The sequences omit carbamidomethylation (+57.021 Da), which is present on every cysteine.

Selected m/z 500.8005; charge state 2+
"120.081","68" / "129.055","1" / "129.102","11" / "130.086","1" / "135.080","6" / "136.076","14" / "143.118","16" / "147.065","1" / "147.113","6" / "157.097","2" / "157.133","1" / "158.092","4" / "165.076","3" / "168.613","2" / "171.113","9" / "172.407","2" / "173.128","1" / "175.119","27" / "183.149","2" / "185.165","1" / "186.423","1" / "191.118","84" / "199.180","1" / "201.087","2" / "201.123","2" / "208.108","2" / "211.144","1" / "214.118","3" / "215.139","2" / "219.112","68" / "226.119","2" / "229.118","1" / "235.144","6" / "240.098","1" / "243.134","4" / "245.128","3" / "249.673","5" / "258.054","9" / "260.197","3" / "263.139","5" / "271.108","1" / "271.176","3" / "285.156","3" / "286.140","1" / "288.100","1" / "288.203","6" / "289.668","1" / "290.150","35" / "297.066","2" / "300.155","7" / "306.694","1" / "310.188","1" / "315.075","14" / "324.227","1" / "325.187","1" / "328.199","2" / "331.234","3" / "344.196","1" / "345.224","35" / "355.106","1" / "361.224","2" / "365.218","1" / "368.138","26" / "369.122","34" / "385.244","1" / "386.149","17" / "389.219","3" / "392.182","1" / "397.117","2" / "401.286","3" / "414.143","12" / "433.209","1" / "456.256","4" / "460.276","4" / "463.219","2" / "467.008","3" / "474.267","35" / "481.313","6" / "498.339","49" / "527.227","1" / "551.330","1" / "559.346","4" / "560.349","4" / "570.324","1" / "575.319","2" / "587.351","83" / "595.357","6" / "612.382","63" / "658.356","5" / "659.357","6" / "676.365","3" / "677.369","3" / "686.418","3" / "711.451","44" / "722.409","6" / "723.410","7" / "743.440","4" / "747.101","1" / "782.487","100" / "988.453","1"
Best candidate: AFAVNPLLR (prob. 99%)
Mods: none
Matched intensity: 58%
Bonds covered: 7 of 8
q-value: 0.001
Species: Homo sapiens
Precursor neutral mass: 999.586 Da
Order not fixed by the main ion series: A1-F2
Identified fragments:
175.119	y1
288.203	y2
401.286	y3
498.339	y4
249.673	y4++
612.382	y5
306.694	y5++
711.451	y6
782.487	y7
219.112	b2
290.150	b3
389.219	b4
158.092	y1-NH3
271.176	y2-NH3
481.313	y4-NH3
595.357	y5-NH3
191.118	a2
361.224	a4
143.118	int(AV-CO)
171.113	int(AV)
183.149	int(PL-CO)
211.144	int(PL)
214.118	int(VN)
285.156	int(AVN)
324.227	int(PLL)
325.187	int(NPL)
120.081	F immonium

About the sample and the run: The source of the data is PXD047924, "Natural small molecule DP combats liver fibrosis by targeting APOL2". Species sampled: Homo sapiens. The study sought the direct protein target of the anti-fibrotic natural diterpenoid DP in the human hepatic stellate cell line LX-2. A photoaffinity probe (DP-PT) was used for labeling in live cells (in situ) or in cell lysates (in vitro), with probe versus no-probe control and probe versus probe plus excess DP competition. Conditions of this sample: strain: LX-2; material: hepatic stellate cells (live-cell labeling); comparison: 20 µM DP-PT probe versus 20 µM DP-PT probe plus 100 µM DP. Proteolytic enzyme: trypsin. MS2 spectra: HCD, acquired on Q Exactive.